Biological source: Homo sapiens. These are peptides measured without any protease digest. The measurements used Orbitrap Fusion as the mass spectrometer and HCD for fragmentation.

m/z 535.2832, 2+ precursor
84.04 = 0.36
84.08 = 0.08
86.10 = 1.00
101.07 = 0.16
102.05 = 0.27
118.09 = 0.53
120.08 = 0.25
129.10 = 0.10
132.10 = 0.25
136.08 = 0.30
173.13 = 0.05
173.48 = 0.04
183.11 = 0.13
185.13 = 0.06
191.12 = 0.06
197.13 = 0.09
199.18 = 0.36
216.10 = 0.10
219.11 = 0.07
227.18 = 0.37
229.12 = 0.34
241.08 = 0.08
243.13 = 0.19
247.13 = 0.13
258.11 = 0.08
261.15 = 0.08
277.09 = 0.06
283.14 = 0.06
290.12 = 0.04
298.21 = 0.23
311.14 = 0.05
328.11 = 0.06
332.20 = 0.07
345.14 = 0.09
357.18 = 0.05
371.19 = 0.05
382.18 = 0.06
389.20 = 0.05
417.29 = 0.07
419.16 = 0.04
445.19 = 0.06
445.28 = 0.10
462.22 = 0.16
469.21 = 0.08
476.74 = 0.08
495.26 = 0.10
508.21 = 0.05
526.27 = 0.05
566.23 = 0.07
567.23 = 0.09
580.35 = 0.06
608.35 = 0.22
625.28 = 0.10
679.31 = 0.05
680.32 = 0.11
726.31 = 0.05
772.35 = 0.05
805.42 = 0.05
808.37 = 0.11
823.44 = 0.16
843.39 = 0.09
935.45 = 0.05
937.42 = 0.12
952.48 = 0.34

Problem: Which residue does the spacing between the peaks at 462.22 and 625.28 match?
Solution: The two peaks differ by 163.06; this matches tyrosine (Y), residue mass 163.06.

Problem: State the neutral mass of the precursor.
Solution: It comes to 1068.552 Da, via (m/z − 1.00728) × 2.

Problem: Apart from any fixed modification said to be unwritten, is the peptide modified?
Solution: None to report.

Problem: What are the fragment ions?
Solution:
  118.09 y1
  247.13 y2
  462.22 y4
  625.28 y5
  772.35 y6
  843.39 y7
  227.18 b2
  298.21 b3
  445.28 b4
  608.35 b5
  823.44 b7
  952.48 b8
  229.12 y2-H2O
  357.18 y3-H2O
  445.19 y4-NH3
  805.42 b7-H2O
  935.45 b8-NH3
  199.18 a2
  417.29 a4
  580.35 a5
  526.27 parent-H2O++
  185.13 LA internal
  191.12 AF-CO internal
  216.10 SQ internal
  219.11 AF internal
  258.11 QE internal
  283.14 FY-CO internal
  311.14 FY internal
  332.20 LAF internal
  345.14 SQE internal
  382.18 AFY internal
  469.21 AFYS internal
  495.26 LAFY internal
  508.21 YSQE internal
  84.04 imm. E-H2O
  86.10 imm. L/I
  101.07 imm. Q
  102.05 imm. E
  120.08 imm. F
  136.08 imm. Y

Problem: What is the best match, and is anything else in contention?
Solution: ILAFYSQEV, probability 99%

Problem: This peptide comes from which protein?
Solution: Uridine-cytidine kinase 2 (UCK2, Q9BZX2), residues 137 to 145.